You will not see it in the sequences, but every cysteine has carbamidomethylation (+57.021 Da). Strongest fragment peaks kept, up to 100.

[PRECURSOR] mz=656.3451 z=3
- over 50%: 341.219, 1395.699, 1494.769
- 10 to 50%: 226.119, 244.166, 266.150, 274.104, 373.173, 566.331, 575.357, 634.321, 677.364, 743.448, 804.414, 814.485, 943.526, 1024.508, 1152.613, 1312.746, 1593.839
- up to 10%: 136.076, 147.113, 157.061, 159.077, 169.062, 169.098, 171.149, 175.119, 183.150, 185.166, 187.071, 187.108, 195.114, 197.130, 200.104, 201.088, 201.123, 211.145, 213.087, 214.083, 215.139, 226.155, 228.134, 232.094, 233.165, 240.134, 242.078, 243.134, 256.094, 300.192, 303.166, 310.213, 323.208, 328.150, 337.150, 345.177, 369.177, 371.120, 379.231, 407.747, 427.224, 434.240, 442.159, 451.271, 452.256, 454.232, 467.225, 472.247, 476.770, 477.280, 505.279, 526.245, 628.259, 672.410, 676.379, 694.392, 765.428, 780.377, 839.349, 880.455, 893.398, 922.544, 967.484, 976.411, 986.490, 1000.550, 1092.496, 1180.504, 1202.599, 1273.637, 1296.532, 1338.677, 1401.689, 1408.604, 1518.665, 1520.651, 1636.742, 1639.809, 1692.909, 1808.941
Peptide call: LPVPPAPAAEGSDAQPQPPK
Certainty: 0.99
Mods: none; Theoretical neutral mass: 1966.0160 Da; Bond coverage: 15 of 19; Protein match: LDB19 N-terminal domain-containing protein (SMACR_07873, A0A8S8ZGZ6); Neutral mass: 1966.013 Da; Order not shown by the fragments: L1-P2, P4-A6, P16-Q17
Fragment matches: y3 (341.219) | y5 (566.331) | int. EGS (274.104) | b6 (575.357) | b9 (814.485) | b8 (743.448) | y2 (244.166) | int. PPA (266.150) | y10 (1024.508) | b10 (943.526) | y6-NH3 (677.364) | y7 (765.428) | y8 (880.455) | b2 (211.145) | int. PPAPA (434.240) | int. PPAPAA (505.279) | b11 (1000.550) | y1 (147.113) | a2 (183.150) | y9 (967.484) | b3 (310.213) | b7 (672.410) | b14 (1273.637) | y3-H2O (323.208) | b13 (1202.599) | int. EGS-H2O (256.094) | int. APA (240.134) | y4-NH3 (452.256) | y17-H2O (1639.809) | y2-H2O (226.155) | y6 (694.392) | int. PAAE (369.177) | y4-H2O (451.271)

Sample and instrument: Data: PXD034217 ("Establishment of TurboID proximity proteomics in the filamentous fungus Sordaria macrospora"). The origin of the sample is Sordaria macrospora. Recorded for this sample: material: mycelium; medium: Sordaria Westergaard's medium with 50 nM biotin and 40 mg/L arginine; time: 4 days growth; treatment: biotin boost 10 µM, 30 min; extract: biotin affinity purification (Strep-Tactin). Cleaved with trypsin. The instrument in this experiment was Q Exactive HF. Fragment peaks have been charge-reduced to 1+ wherever their charge could be determined.